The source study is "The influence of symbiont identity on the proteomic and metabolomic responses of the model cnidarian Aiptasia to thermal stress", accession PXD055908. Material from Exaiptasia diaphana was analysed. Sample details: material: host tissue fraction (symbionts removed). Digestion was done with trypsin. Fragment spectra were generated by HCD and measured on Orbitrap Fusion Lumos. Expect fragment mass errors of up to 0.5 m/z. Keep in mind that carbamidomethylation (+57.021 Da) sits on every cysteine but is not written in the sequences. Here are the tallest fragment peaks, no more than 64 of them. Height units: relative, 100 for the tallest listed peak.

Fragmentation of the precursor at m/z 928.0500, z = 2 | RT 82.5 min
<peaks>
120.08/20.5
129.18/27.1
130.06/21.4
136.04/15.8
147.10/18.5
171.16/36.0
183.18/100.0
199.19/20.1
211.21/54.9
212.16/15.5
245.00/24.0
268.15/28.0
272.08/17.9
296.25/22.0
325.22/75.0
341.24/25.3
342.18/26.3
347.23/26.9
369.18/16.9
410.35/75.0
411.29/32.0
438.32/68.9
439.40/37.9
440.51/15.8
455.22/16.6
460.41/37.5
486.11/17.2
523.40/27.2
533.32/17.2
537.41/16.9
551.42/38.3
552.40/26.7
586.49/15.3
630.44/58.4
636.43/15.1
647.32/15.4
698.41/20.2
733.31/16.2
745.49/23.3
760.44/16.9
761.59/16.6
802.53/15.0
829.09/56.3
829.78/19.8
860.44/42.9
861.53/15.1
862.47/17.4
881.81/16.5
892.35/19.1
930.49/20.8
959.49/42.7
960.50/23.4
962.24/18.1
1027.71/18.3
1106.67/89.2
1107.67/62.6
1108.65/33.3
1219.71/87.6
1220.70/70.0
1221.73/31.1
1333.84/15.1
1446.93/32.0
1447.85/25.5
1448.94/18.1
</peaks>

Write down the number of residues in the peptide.
The peptide has 18 residues.

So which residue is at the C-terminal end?
K, that is, lysine.

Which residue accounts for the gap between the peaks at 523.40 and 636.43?
Gap of 113.03 observed, consistent with residue mass 113.08 for leucine or isoleucine (L/I).

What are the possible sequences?
VVPLGGIIFVDDGLISLK [0.99]

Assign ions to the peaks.
1106.67 (y10), 1219.71 (y11), 1220.70 (y11 M+1), 438.32 (a5), 1107.67 (y10 M+1), 630.44 (y6), 829.09 (y16++), 860.44 (y8), 959.49 (y9), 460.41 (y4), 171.16 (a2), 1446.93 (y14), 268.15 (a3), 523.40 (b6), 129.18 (y1-H2O), 347.23 (y3), 1447.85 (y14 M+1), 960.50 (y9 M+1), 745.49 (y7), 296.25 (b3), 120.08 (imm(F)), 199.19 (b2), 147.10 (y1), 636.43 (b7), 861.53 (y8 M+1)

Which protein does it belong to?
Pyruvate kinase (A0A913XAE5), residues 165 to 182.

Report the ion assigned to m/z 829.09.
m/z 829.09 is due to y16++, that is, the last 16 residues (PLGGIIFVDDGLISLK), charge 2+.

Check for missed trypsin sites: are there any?
Zero missed sites.

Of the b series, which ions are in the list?
b2, b3, b6 and b7.